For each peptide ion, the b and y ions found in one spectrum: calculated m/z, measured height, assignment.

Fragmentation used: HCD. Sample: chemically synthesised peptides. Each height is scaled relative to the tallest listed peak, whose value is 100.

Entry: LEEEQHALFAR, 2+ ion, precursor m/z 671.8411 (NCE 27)
175.119	22 <y1>
243.134	61 <b2>
246.156	20 <y2>
357.706	8 <y6^2>
372.177	22 <b3>
393.224	44 <y3>
421.735	9 <y7^2>
486.257	15 <y8^2>
501.219	16 <b4>
506.309	40 <y4>
550.778	100 <y9^2>
577.346	77 <y5>
615.299	54 <y10^2>
629.278	10 <b5>
714.405	94 <y6>
766.337	22 <b6>
837.374	28 <b7>
842.463	51 <y7>
950.458	22 <b8>
971.506	36 <y8>
1097.526	11 <b9>
1100.548	54 <y9>
1168.563	7 <b10>
1229.591	6 <y10>

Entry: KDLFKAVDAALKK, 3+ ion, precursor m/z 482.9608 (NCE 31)
147.113	73 <y1>
244.129	18 <b2>
265.687	6 <y5^2>
275.208	30 <y2>
323.200	6 <y6^2>
352.211	15 <b6^2>
357.213	12 <b3>
372.734	15 <y7^2>
388.292	12 <y3>
401.745	18 <b7^2>
408.253	15 <y8^2>
459.258	21 <b8^2>
459.329	18 <y4>
472.300	15 <y9^2>
494.777	6 <b9^2>
504.282	24 <b4>
530.295	6 <b10^2>
530.366	42 <y5>
545.835	21 <y10^2>
586.837	3 <b11^2>
602.377	27 <y11^2>
632.377	21 <b5>
645.393	79 <y6>
650.885	12 <b12^2>
659.890	100 <y12^2>
703.414	15 <b6>
744.461	27 <y7>
802.482	3 <b7>
815.499	27 <y8>
943.594	6 <y9>
1059.583	9 <b10>
1172.667	9 <b11>

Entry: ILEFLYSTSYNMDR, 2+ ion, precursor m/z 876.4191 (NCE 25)
175.119	6 <y1>
227.175	29 <b2>
290.146	5 <y2>
356.218	29 <b3>
503.286	36 <b4>
535.229	8 <y4>
616.370	20 <b5>
698.293	11 <y5>
779.434	9 <b6>
785.325	18 <y6>
866.466	3 <b7>
886.372	23 <y7>
973.404	73 <y8>
1136.468	100 <y9>
1249.552	27 <y10>
1396.620	23 <y11>
1525.663	16 <y12>

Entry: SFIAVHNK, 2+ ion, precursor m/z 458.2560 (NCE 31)
147.113	5 <y1>
235.108	68 <b2>
261.156	30 <y2>
284.664	2 <y5^2>
341.206	13 <y6^2>
348.192	13 <b3>
398.215	57 <y3>
414.740	4 <y7^2>
419.229	5 <b4>
497.283	34 <y4>
568.320	100 <y5>
655.356	2 <b6>
681.404	83 <y6>
828.473	2 <y7>